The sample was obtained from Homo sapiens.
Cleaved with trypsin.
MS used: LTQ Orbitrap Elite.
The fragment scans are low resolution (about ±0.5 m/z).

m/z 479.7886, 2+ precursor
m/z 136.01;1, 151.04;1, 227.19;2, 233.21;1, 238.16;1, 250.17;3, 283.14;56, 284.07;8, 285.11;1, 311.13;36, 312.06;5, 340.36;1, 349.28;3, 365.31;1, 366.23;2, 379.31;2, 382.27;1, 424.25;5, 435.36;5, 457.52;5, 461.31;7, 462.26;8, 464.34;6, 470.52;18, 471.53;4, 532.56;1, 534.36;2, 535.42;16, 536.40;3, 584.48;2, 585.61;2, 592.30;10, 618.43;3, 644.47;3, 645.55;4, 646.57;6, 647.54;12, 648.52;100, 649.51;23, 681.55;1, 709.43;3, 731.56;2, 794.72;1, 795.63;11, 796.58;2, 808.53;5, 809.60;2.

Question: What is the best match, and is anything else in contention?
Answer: YFLWVVK(+4.03)
Chance of being right: 0.99

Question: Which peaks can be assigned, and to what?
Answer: y2 250.17 | a2 283.14 | b2 311.13 | y3 349.28 | b3 424.25 | prec-H2O 2+ 470.52 | y4 535.42 | y4 13C 536.40 | b4-H2O 592.30 | y5 648.52 | y5 13C 649.51 | b5 709.43 | y6 795.63 | y6 13C 796.58 | b6 808.53 | b6 13C 809.60

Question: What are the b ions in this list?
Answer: b2, b3, b5 and b6.

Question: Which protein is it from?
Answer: Growth factor receptor-bound protein 2 (GRB2, P62993), residues 118 to 124.

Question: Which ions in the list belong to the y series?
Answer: y2, y3, y4, y5 and y6.